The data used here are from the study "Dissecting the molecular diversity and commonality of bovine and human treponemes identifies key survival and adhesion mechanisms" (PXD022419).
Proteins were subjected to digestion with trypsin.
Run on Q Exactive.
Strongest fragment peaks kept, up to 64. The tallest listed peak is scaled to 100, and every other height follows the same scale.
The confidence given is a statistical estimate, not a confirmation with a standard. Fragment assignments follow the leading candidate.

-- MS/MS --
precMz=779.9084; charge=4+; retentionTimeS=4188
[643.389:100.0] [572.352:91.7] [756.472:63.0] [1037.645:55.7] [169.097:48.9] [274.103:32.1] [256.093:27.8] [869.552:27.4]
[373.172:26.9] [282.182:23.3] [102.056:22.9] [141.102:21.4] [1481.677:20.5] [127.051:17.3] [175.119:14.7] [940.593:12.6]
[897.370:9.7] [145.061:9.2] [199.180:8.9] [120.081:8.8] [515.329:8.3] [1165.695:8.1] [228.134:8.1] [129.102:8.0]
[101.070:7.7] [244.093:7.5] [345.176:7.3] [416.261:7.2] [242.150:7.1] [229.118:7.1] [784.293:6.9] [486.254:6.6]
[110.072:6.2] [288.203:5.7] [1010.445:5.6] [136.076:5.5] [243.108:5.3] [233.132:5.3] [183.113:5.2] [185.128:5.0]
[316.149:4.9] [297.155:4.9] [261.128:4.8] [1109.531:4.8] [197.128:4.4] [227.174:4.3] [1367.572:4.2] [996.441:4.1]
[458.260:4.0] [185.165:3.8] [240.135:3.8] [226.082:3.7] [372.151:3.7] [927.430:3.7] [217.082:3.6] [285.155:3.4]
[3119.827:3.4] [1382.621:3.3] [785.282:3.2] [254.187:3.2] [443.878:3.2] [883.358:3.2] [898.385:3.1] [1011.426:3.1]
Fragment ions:
y1+ 175.119
y2+ 288.203
y3+ 416.261
y4+ 515.329
y5+ 572.352
y6+ 643.389
y7+ 756.472
y8+ 869.552
y9+ 940.593
y10+ 1037.645
y12+ 1165.695
b2+ 145.061
b3+ 274.103
b4+ 373.172
b5+ 486.254
b12+ 1382.621
b13+ 1481.677
b2-H2O+ 127.051
b3-H2O+ 256.093
b18-NH3++ 996.441
a4+ 345.176
a5+ 458.260
internal AP-CO 141.102
internal AP 169.097
internal AI 185.128
internal IL-CO 199.180
internal SE 217.082
internal NE-H2O 226.082
internal IL 227.174
internal VQ 228.134
internal EV 229.118
internal APA 240.135
internal QL 242.150
internal QN 243.108
internal NE 244.093
internal PAI 282.182
internal GVQ 285.155
internal GAPA 297.155
internal SEV 316.149
internal QNE 372.151
imm(Q) 101.070
imm(E) 102.056
imm(H) 110.072
Ranking:
* GSEVILDEEC[+57.0215]HIVQNEVGAPAIIAGVQLR, 99%
Bonds covered: 17 of 28; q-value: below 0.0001; Neutral mass: 3115.604 Da